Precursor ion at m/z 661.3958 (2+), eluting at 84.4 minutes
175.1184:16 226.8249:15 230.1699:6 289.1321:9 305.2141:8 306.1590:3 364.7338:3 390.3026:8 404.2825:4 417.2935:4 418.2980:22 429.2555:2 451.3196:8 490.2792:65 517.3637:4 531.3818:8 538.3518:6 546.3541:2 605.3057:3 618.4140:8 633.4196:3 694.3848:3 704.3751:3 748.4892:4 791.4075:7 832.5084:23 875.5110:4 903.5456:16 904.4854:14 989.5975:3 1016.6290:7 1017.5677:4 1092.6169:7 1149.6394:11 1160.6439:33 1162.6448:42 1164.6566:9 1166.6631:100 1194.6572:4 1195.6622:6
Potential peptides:
1) (+304.21)-LLSVDALMR (99%)
Chemical formula: C52[13C]7H105N13[15N]2O16S; Cleavages seen: 8 of 8; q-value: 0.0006
Fragment annotation: 175.1184: y1 | 306.1590: y2 | 490.2792: y4 | 605.3057: y5 | 704.3751: y6 | 791.4075: y7 | 904.4854: y8 | 418.2980: b1 | 531.3818: b2 | 618.4140: b3 | 832.5084: b5 | 903.5456: b6 | 1016.6290: b7 | 289.1321: y2-NH3 | 390.3026: a1 | 305.2141: cleaved tag

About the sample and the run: Proteins were proteolysed with trypsin. The instrument in this experiment was Orbitrap Fusion Lumos.